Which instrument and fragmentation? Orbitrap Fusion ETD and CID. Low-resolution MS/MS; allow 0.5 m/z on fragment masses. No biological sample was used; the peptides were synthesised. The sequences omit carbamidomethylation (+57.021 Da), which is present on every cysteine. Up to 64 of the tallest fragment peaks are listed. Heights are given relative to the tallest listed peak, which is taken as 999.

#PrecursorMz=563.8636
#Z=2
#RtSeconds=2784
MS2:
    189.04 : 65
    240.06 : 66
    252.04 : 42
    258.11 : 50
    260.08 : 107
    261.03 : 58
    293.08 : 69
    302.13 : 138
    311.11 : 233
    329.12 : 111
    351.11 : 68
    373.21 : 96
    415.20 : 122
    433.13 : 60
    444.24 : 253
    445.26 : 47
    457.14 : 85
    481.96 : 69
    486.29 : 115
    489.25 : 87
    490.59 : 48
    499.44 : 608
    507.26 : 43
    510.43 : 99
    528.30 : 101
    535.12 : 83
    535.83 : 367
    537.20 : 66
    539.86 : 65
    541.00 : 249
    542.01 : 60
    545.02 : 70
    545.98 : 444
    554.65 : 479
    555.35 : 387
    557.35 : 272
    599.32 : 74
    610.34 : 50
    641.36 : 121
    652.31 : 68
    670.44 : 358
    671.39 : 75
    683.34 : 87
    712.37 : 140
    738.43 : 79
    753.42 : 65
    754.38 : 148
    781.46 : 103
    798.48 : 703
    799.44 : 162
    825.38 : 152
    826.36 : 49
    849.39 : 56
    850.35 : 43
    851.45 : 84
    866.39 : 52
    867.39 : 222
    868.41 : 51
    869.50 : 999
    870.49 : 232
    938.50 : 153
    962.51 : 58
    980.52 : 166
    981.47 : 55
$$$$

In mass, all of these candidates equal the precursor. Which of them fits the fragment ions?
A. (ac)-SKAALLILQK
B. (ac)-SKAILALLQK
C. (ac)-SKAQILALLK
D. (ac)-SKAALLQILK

Answer C: (ac)-SKAQILALLK. Match counts for b and y ions: 7 for A, 8 for B, 16 for C and 11 for D.

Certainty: highly likely
Ions assigned: b2-H2O at 240.06; b2 at 258.11; y2 at 260.08; b3-H2O at 311.11; b3 at 329.12; y3 at 373.21; y4 at 444.24; y4 13C at 445.26; b4 at 457.14; y9^2 at 499.44; precursor-H2O^2 at 554.65; y5 at 557.35; y6 at 670.44; y6 13C at 671.39; b6 at 683.34; b7 at 754.38; y7-NH3 at 781.46; y7 at 798.48; y7 13C at 799.44; b8-H2O at 849.39; b8 at 867.39; b8 13C at 868.41; y8 at 869.50; y8 13C at 870.49; b9-H2O at 962.51; b9 at 980.52; b9 13C at 981.47